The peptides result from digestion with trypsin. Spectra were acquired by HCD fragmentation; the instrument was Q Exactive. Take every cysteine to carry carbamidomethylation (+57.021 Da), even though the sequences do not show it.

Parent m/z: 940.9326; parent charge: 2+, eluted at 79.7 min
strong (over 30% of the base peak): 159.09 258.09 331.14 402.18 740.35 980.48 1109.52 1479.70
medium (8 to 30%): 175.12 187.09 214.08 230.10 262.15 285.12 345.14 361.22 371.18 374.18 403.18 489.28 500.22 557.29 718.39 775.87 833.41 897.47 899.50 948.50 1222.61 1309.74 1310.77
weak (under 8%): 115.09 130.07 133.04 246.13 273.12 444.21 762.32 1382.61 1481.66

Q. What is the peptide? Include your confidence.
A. SGWAPCIEFDTQGAVSR (very high, 99%)

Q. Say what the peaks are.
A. [(175.12, "y1"), (262.15, "y2"), (361.22, "y3"), (489.28, "y5"), (718.39, "y7"), (833.41, "y8"), (980.48, "y9"), (1109.52, "y10"), (1222.61, "y11"), (1479.70, "y13"), (740.35, "y13++"), (775.87, "y14++"), (331.14, "b3"), (402.18, "b4"), (374.18, "a4"), (230.10, "internal-PC-CO"), (258.09, "internal-PC"), (345.14, "internal-DTQ"), (371.18, "internal-PCI"), (500.22, "internal-PCIE"), (762.32, "internal-PCIEFD"), (133.04, "C(cam) immonium"), (159.09, "W immonium")]

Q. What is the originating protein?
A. Ribulose bisphosphate carboxylase small subunit, chloroplastic (RBCS, A0A176WD83), residues 95 to 111.

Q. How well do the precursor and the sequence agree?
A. Calculation gives m/z 940.9334, hence an error of -0.9 ppm.

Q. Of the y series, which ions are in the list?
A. y1, y2, y3, y5, y7, y8, y9, y10, y11, y13 and y14.